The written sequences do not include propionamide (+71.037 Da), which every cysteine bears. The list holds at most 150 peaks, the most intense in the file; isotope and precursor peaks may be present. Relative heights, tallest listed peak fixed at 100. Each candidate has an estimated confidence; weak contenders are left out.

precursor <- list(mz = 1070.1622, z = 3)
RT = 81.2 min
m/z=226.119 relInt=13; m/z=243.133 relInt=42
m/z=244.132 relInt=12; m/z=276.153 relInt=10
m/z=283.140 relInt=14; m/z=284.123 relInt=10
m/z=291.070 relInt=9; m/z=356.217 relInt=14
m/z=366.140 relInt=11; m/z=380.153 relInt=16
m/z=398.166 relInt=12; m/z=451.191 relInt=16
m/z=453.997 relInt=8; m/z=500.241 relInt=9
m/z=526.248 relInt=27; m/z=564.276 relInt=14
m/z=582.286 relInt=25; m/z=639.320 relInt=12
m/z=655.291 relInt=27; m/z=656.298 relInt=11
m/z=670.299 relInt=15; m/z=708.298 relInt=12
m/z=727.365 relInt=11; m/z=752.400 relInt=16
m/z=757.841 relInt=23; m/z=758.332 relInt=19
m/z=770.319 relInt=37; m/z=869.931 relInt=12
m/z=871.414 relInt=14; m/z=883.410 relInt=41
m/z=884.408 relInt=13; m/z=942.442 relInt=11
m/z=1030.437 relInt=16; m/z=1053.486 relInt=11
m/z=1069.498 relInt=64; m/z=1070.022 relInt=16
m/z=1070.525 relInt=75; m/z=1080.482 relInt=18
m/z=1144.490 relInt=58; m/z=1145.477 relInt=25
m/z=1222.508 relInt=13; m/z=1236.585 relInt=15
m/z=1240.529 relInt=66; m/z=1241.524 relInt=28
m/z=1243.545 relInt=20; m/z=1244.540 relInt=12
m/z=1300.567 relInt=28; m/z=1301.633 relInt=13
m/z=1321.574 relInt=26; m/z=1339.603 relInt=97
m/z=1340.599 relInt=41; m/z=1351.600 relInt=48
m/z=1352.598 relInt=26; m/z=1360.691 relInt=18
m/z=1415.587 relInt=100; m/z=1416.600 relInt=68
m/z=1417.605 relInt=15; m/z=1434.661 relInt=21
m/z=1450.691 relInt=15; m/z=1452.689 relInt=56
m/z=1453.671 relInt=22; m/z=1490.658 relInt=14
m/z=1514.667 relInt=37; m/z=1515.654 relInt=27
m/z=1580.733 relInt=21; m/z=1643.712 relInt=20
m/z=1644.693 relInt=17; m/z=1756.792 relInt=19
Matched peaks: 276.153: y2 +EK; 526.248: y4 +SY; 655.291: y5 +E; 770.319: y6 +D; 883.410: y7 +L; 1030.437: y8 +M[Oxidation]; 1144.490: y9 +N; 1243.545: y10 +V; 1300.567: y11 +G; 1415.587: y12 +N[Deamidated]; 708.298: y12^2+; 1514.667: y13 +V; 757.841: y13^2+; 1643.712: y14 +E; 1756.792: y15 +I; 283.140: b4; 398.166: b5 +D; 582.286: b7 +LA; 639.320: b8 +G; 752.400: b9 +L; 1240.529: b13; 1339.603: b14 +V; 1452.689: b15 +I; 1080.482: y9-CH4SO; 1351.600: y12-CH4SO; 1490.658: y27-NH3^2+; 380.153: b5-H2O; 564.276: b7-H2O; 1222.508: b13-H2O; 1321.574: b14-H2O; 1434.661: b15-H2O; 226.119: int GPA; 243.133: int LE; 284.123: int PAD; 356.217: int IIE; 656.298: y5 iso1; 884.408: y7 iso1; 1241.524: b13 iso1; 1244.540: y10 iso1; 1340.599: b14 iso1; 1352.598: y12-CH4SO iso1; 1416.600: y12 iso1; 1417.605: y12 iso2
Best hit: GGPADLAGLEDEDVIIEVN[Deamidated]GVNM[Oxidation]LDESYEK
Reliability: 0.99
Formula: C136H214N32O55S | Theoretical neutral mass: 3207.4653 Da | Mass error: -0.2 ppm | Bonds covered: 20 of 29 | Residues whose order the peaks leave open: G1-A4, L6-A7, E10-D13, S27-Y28, E29-K30

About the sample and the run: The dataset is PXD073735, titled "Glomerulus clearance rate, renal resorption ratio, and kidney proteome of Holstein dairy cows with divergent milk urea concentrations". The biological material was derived from Bos taurus. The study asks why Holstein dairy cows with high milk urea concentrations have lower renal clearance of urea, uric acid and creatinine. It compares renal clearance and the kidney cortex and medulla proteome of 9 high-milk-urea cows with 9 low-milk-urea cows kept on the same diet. Conditions of this sample: strain: German Holstein; material: kidney cortex and medulla; medium: total mixed ration, 15% crude protein. enzyme=trypsin. Spectra from Q Exactive HF.